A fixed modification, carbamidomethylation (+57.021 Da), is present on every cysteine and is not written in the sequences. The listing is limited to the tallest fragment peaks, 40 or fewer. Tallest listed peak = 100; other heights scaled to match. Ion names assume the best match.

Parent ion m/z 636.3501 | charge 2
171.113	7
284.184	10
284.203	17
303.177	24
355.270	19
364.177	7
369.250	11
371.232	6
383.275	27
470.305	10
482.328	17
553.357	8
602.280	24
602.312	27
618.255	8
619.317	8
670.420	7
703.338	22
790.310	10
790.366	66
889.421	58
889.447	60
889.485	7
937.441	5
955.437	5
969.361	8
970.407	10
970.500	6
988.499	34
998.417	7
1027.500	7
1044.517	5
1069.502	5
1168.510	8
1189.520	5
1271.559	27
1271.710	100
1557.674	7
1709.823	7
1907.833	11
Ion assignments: 303.177 (y2), 602.280 (y5), 703.338 (y6), 790.366 (y7), 889.447 (y8), 988.499 (y9), 171.113 (b2), 482.328 (b5), 670.420 (b7), 970.500 (y9-H2O), 369.250 (internal GLVV)
Top hit: LGLVVSTPSDQR, probability 99%
Formula: C54H94N16O19; Precursor mass error: -1.9 ppm; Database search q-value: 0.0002; Source protein: Neutral and basic amino acid transport protein rBAT (D915_002683, A0A4E0RG73); Location: 419-430; Protein's organism: Fasciola hepatica; Observed mass: 1270.686 Da; Order not fixed by the main ion series: L1-G2, P8-D10, Q11-R12

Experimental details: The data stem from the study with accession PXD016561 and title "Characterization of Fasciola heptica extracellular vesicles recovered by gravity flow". Biological source: Fasciola hepatica. The sample: material: extracellular vesicles from excretory-secretory products; time: adult stage, 5 h culture; extract: gravity flow dialysis isolation. Cleavage enzyme: trypsin.